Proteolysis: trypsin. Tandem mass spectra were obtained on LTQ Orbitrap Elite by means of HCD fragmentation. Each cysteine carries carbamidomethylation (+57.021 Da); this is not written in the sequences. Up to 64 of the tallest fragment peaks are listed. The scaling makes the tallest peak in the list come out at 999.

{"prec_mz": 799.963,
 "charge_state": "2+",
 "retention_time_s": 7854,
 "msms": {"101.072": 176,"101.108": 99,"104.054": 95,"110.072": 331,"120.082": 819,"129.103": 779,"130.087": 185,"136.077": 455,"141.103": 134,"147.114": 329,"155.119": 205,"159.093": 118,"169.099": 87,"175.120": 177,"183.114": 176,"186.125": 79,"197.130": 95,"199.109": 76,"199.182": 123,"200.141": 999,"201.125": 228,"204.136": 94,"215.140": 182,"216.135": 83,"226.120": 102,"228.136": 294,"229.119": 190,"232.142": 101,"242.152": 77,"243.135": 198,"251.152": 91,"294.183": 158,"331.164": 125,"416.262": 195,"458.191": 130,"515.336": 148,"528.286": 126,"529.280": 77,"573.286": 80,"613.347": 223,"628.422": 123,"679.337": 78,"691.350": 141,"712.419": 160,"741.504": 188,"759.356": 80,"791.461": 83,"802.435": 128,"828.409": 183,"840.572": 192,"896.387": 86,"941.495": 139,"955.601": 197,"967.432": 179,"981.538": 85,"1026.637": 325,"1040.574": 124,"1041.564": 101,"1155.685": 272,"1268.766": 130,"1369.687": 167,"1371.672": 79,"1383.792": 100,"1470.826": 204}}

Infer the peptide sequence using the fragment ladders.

Precursor: m/z 799.963; charge: 2+; neutral mass: 1597.911 Da.

Here is the y series, read from the C-terminus and starting from water plus a proton (19.018):
y1 175.120: +156.102 = R
y2 232.142: +57.022 = G
y4 416.262: +184.120 = a gap, perhaps A + L/I
y5 515.336: +99.074 = V
y6 628.422: +113.086 = L/I
y7 741.504: +113.082 = L/I
y8 840.572: +99.068 = V
y9 955.601: +115.029 = D
y10 1026.637: +71.036 = A
y11 1155.685: +129.048 = E
y12 1268.766: +113.081 = L/I
y13 1383.792: +115.026 = D
y14 1470.826: +87.034 = S
From the end of the y ladder to the whole peptide (MH+): 128.09 = K

From a start of one proton (1.007), the b ions read from the N-terminal end:
b2 216.135: +215.128 = a gap, perhaps K + S
b3 331.164: +115.029 = D
b5 573.286: +242.122 = a gap, perhaps E + L/I, or K + N
b? 759.356: +186.070 = a gap, perhaps W, or A + D, or E + G

Combined: KSDLEADVLLV[184.120]GR. These steps give only the mass of each gap. L = Leu or Ile.

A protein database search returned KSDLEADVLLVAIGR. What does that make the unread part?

- AI: calculated 184.121, observed 184.120
The whole peptide comes to 1597.904 Da, against 1597.911 measured.

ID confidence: 0.99
Fragment matches:
175.12 → y1 +R
232.14 → y2 +G
416.26 → y4 +AI
515.34 → y5 +V
628.42 → y6 +L
741.50 → y7 +L
840.57 → y8 +V
955.60 → y9 +D
1026.64 → y10 +A
1155.69 → y11 +E
1268.77 → y12 +L
1383.79 → y13 +D
1470.83 → y14 +S
216.14 → b2 +KS
331.16 → b3 +D
573.29 → b5 +LE
759.36 → b7 +AD
199.11 → b2-NH3
101.11 → a1
242.15 → AIG internal
Probably mixed in: NIDDVVLHYSFFK [z=2] - y1 147.11, b2 228.14, y2 294.18, b4 458.19, y4 528.29, y5 691.35, y6 828.41, y7 941.50, y11 1369.69